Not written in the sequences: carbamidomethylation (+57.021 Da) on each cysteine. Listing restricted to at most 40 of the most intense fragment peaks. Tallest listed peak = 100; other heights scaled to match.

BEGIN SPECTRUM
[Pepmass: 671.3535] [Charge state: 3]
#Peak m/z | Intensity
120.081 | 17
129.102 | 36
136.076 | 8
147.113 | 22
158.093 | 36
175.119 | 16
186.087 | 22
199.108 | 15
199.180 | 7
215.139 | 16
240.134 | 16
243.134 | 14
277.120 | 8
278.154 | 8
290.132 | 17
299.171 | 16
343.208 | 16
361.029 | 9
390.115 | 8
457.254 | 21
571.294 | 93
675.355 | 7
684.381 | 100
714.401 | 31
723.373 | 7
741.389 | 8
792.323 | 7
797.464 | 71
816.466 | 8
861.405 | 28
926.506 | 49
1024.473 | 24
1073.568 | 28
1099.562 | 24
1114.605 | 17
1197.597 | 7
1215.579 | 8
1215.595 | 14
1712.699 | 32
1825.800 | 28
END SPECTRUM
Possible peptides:
1. EKKEPEPTFEILNNPAR, 0.99
Modifications: none
Error: +0.6 ppm
Explained intensity: 58%
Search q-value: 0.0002
Taxon: Spodoptera frugiperda
Assigned peaks:
y6: 684.381
y5: 571.294
y7: 797.464
y8: 926.506
y1-NH3: 158.093
y9: 1073.568
y4: 457.254
imm F: 120.081
b2-H2O: 240.134
y3: 343.208
internal-EI-CO: 215.139
y1: 175.119
internal-PT: 199.108
b10: 1215.595
internal-EI: 243.134
internal-FE: 277.120
b6-H2O: 723.373

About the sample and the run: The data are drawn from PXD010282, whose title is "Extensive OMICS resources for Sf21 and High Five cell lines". Species listed for the study: Spodoptera frugiperda and Trichoplusia ni. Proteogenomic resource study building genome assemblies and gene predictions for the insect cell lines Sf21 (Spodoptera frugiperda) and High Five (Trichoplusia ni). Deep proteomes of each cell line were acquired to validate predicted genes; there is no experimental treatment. Sample conditions: strain: High Five; material: cells; extract: tryptic peptides, high pH reversed-phase prefractionated; method: MaxQuant Andromeda peak list, HCD FTMS. Proteolysis was carried out with trypsin. Charge deconvolution was applied to those fragments whose charge was readable.